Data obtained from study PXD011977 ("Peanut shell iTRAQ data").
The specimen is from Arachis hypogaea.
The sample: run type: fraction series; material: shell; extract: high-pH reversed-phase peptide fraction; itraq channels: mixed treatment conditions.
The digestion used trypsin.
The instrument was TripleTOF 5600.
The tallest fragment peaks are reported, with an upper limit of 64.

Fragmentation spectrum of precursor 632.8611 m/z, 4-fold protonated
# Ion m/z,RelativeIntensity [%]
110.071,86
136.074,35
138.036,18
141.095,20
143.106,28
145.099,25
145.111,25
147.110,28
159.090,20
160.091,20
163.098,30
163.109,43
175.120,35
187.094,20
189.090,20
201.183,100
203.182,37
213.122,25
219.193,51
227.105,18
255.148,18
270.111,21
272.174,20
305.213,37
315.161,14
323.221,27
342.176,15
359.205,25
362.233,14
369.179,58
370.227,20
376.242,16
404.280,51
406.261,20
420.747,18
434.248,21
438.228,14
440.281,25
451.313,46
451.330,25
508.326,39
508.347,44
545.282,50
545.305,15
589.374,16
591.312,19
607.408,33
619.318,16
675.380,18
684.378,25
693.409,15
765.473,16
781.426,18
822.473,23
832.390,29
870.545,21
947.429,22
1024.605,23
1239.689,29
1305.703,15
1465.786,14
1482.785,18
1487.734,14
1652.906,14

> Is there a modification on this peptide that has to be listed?
Yes. The peptide carries the following: an iTRAQ 8-plex tag on the N-terminus and an iTRAQ 8-plex tag on K20.

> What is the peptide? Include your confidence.
(itraq8)-TPVHTIATNAGVEGAVVVGK(itraq8) (near certain, 99%)

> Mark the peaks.
451.313 [y1], 508.347 [y2], 607.408 [y3], 406.261 [b1], 370.227 [b4^2+], 420.747 [b5^2+], 1024.605 [b7], 1239.689 [b9], 684.378 [b11^2+], 1652.906 [b14], 693.409 [y12-H2O^2+], 822.473 [b5-H2O], 675.380 [b11-H2O^2+], 342.176 [NAGV internal], 110.071 [H immonium], 305.213 [intact tag]

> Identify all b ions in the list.
b1, b4, b5, b7, b9, b11 and b14.

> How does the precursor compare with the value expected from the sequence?
Calculation gives m/z 632.8719, hence an error of -17.0 ppm.

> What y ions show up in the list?
y1, y2 and y3.

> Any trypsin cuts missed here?
There are none.